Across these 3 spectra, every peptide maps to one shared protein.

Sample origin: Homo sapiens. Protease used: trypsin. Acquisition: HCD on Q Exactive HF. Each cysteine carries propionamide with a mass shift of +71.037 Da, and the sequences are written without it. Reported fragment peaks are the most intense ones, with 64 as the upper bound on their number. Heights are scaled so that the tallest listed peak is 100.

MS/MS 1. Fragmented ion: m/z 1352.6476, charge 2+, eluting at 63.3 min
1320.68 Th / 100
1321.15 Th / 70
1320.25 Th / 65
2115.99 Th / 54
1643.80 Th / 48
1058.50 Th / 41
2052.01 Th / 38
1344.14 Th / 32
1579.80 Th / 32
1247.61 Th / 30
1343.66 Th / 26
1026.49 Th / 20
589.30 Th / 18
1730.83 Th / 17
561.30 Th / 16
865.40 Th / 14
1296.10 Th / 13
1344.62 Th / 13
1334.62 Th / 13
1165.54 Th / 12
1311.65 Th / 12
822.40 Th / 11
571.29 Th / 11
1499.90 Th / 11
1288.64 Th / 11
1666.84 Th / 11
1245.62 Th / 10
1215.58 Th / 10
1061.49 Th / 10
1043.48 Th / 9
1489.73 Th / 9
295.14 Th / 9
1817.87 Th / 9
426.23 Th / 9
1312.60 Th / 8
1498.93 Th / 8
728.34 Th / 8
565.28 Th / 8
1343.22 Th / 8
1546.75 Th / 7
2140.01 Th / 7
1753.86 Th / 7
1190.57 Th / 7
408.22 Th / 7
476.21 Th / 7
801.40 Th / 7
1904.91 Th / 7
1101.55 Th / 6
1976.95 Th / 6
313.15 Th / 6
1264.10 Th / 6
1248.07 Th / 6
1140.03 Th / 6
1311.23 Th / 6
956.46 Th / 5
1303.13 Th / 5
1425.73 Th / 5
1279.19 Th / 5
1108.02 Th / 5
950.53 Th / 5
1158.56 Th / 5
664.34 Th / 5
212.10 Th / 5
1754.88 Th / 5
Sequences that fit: {"LPNTYPNSSSPGPGGLGGSVHYATM(ox)AR": "confident"}
Peaks accounted for:
1320.68 Th / 100 = none
1321.15 Th / 70 = none
1320.25 Th / 65 = none
2115.99 Th / 54 = y22
1643.80 Th / 48 = y17
1058.50 Th / 41 = y22(2+)
2052.01 Th / 38 = y22-CH4SO
1344.14 Th / 32 = precursor-NH3(2+)
1579.80 Th / 32 = y17-CH4SO
1247.61 Th / 30 = none
1343.66 Th / 26 = none
1026.49 Th / 20 = none
589.30 Th / 18 = b5
1730.83 Th / 17 = y18
561.30 Th / 16 = a5
865.40 Th / 14 = y7
1296.10 Th / 13 = y26(2+)
1344.62 Th / 13 = none
1334.62 Th / 13 = none
1165.54 Th / 12 = y11
1311.65 Th / 12 = none
822.40 Th / 11 = y17(2+)
571.29 Th / 11 = b5-H2O
1499.90 Th / 11 = none
1288.64 Th / 11 = none
1666.84 Th / 11 = y18-CH4SO
1245.62 Th / 10 = none
1215.58 Th / 10 = b12
1061.49 Th / 10 = b10
1043.48 Th / 9 = b10-H2O
1489.73 Th / 9 = y15
295.14 Th / 9 = internal PNT-H2O
1817.87 Th / 9 = y19
426.23 Th / 9 = b4
1312.60 Th / 8 = none
1498.93 Th / 8 = none
728.34 Th / 8 = y6
565.28 Th / 8 = y5
1343.22 Th / 8 = none
1546.75 Th / 7 = y16
2140.01 Th / 7 = b22
1753.86 Th / 7 = y19-CH4SO
1190.57 Th / 7 = y24(2+)
408.22 Th / 7 = b4-H2O
476.21 Th / 7 = internal PNTY
801.40 Th / 7 = none
1904.91 Th / 7 = y20
1101.55 Th / 6 = y11-CH4SO
1976.95 Th / 6 = b21
313.15 Th / 6 = internal PNT
1264.10 Th / 6 = y26-CH4SO(2+)
1248.07 Th / 6 = none
1140.03 Th / 6 = y23(2+)
1311.23 Th / 6 = none
956.46 Th / 5 = b9-H2O
1303.13 Th / 5 = none
1425.73 Th / 5 = y15-CH4SO
1279.19 Th / 5 = none
1108.02 Th / 5 = none
950.53 Th / 5 = none
1158.56 Th / 5 = b11
664.34 Th / 5 = y6-CH4SO
212.10 Th / 5 = internal PN
1754.88 Th / 5 = none

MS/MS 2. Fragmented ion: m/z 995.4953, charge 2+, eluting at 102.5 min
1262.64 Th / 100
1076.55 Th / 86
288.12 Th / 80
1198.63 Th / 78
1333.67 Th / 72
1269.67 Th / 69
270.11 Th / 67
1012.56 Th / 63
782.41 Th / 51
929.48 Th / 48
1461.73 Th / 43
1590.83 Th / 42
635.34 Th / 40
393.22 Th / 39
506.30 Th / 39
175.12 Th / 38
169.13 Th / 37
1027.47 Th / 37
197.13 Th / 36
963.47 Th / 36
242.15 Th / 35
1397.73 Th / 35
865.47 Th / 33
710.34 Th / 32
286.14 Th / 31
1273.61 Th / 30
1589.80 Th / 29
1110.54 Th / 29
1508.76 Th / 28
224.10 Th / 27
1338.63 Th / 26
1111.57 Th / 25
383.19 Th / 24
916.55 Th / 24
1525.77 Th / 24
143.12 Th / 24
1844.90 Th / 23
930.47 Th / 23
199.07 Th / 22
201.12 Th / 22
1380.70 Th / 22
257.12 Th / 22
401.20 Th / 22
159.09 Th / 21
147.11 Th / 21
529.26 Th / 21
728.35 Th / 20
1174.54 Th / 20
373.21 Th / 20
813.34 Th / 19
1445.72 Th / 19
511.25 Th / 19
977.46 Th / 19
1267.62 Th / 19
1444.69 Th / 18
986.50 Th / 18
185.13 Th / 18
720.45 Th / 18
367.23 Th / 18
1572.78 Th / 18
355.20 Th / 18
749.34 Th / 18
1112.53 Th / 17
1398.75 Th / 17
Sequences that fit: {"ESALQQAWFFFELM(ox)VK": "confident"}
Peaks accounted for:
1262.64 Th / 100 = y9
1076.55 Th / 86 = y8
288.12 Th / 80 = b3
1198.63 Th / 78 = y9-CH4SO
1333.67 Th / 72 = y10
1269.67 Th / 69 = y10-CH4SO
270.11 Th / 67 = b3-H2O
1012.56 Th / 63 = none
782.41 Th / 51 = y6
929.48 Th / 48 = y7
1461.73 Th / 43 = y11
1590.83 Th / 42 = none
635.34 Th / 40 = y5
393.22 Th / 39 = y3
506.30 Th / 39 = y4
175.12 Th / 38 = none
169.13 Th / 37 = none
1027.47 Th / 37 = none
197.13 Th / 36 = none
963.47 Th / 36 = none
242.15 Th / 35 = internal LQ
1397.73 Th / 35 = y11-CH4SO
865.47 Th / 33 = none
710.34 Th / 32 = b7-H2O
286.14 Th / 31 = none
1273.61 Th / 30 = none
1589.80 Th / 29 = y12
1110.54 Th / 29 = none
1508.76 Th / 28 = none
224.10 Th / 27 = none
1338.63 Th / 26 = b11-NH3
1111.57 Th / 25 = none
383.19 Th / 24 = b4-H2O
916.55 Th / 24 = none
1525.77 Th / 24 = none
143.12 Th / 24 = none
1844.90 Th / 23 = none
930.47 Th / 23 = none
199.07 Th / 22 = b2-H2O
201.12 Th / 22 = none
1380.70 Th / 22 = none
257.12 Th / 22 = internal QQ
401.20 Th / 22 = b4
159.09 Th / 21 = immonium W
147.11 Th / 21 = y1
529.26 Th / 21 = b5
728.35 Th / 20 = b7
1174.54 Th / 20 = none
373.21 Th / 20 = a4
813.34 Th / 19 = none
1445.72 Th / 19 = none
511.25 Th / 19 = b5-H2O
977.46 Th / 19 = none
1267.62 Th / 19 = none
1444.69 Th / 18 = y11-NH3
986.50 Th / 18 = precursor-H2O(2+)
185.13 Th / 18 = internal AL
720.45 Th / 18 = none
367.23 Th / 18 = none
1572.78 Th / 18 = none
355.20 Th / 18 = none
749.34 Th / 18 = none
1112.53 Th / 17 = none
1398.75 Th / 17 = none

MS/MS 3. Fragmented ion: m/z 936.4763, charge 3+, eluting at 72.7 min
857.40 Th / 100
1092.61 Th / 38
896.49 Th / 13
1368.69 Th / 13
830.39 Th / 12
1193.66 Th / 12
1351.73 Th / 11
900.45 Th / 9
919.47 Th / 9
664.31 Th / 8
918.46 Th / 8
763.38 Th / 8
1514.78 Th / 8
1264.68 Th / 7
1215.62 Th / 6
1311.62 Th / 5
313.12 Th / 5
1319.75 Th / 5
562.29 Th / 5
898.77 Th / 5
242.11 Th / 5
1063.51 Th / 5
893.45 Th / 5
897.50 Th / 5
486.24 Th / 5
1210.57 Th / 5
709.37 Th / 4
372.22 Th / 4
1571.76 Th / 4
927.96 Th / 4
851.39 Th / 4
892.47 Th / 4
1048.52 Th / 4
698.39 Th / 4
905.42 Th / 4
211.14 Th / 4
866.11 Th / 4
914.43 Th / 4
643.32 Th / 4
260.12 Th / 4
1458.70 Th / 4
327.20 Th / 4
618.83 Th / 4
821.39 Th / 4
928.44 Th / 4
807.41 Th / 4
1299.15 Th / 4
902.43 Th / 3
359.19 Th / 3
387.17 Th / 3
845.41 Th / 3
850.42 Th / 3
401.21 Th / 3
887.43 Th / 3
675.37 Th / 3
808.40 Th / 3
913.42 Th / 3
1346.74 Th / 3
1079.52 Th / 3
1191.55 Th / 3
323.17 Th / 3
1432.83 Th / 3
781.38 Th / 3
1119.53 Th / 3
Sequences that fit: {"LPATLTDHHHLLFTFYHVSCQQK": "confident"}
Peaks accounted for:
857.40 Th / 100 = none
1092.61 Th / 38 = none
896.49 Th / 13 = none
1368.69 Th / 13 = none
830.39 Th / 12 = none
1193.66 Th / 12 = none
1351.73 Th / 11 = none
900.45 Th / 9 = y7
919.47 Th / 9 = none
664.31 Th / 8 = y5
918.46 Th / 8 = none
763.38 Th / 8 = y6
1514.78 Th / 8 = none
1264.68 Th / 7 = none
1215.62 Th / 6 = none
1311.62 Th / 5 = y10
313.12 Th / 5 = none
1319.75 Th / 5 = none
562.29 Th / 5 = b10(2+)
898.77 Th / 5 = none
242.11 Th / 5 = none
1063.51 Th / 5 = y8
893.45 Th / 5 = none
897.50 Th / 5 = none
486.24 Th / 5 = none
1210.57 Th / 5 = y9
709.37 Th / 4 = none
372.22 Th / 4 = none
1571.76 Th / 4 = y12
927.96 Th / 4 = none
851.39 Th / 4 = none
892.47 Th / 4 = none
1048.52 Th / 4 = y16(2+)
698.39 Th / 4 = none
905.42 Th / 4 = none
211.14 Th / 4 = b2
866.11 Th / 4 = none
914.43 Th / 4 = none
643.32 Th / 4 = none
260.12 Th / 4 = none
1458.70 Th / 4 = y11
327.20 Th / 4 = none
618.83 Th / 4 = b11(2+)
821.39 Th / 4 = none
928.44 Th / 4 = none
807.41 Th / 4 = none
1299.15 Th / 4 = y21(2+)
902.43 Th / 3 = none
359.19 Th / 3 = none
387.17 Th / 3 = none
845.41 Th / 3 = none
850.42 Th / 3 = none
401.21 Th / 3 = none
887.43 Th / 3 = none
675.37 Th / 3 = b12(2+)
808.40 Th / 3 = none
913.42 Th / 3 = none
1346.74 Th / 3 = none
1079.52 Th / 3 = none
1191.55 Th / 3 = none
323.17 Th / 3 = none
1432.83 Th / 3 = none
781.38 Th / 3 = none
1119.53 Th / 3 = none

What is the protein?
Dedicator of cytokinesis protein 7 (DOCK7, Q96N67).